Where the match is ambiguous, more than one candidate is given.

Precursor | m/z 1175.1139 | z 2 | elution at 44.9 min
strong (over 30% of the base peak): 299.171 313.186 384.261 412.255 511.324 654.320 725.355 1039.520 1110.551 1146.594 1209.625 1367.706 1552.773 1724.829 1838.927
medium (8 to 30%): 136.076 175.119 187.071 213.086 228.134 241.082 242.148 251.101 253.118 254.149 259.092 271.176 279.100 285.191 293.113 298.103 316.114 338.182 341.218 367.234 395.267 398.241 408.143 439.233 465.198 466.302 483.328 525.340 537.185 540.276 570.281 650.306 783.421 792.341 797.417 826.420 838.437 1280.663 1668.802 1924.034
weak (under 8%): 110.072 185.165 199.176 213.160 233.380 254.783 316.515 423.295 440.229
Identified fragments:
175.119	y1
338.182	y2
439.233	y3
540.276	y4
654.320	y5
725.355	y6
838.437	y7
1039.520	y9
1110.551	y10
1209.625	y11
1280.663	y12
1367.706	y13
1552.773	y15
1724.829	y17
213.160	b2
341.218	b4
412.255	b5
511.324	b6
185.165	a2
384.261	a5
483.328	a6
228.134	internal NI
242.148	internal LAG
299.171	internal NIA
313.186	internal LAGA
136.076	imm. Y
Interpretation: VLAGAVIGDGQSAVASNIANTTYR via the M+1 peak 90%
Share of listed intensity explained: 62%
Cleavages seen: 18 of 23
Measured neutral mass: 2348.213 Da (M+1 peak)
Stretches of unproven order: V1-L2, A3-G4, G8-D9, G10-Q11, S16-N17

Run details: Source organism: Homo sapiens. Digestion protease: trypsin. Fragmentation | HCD.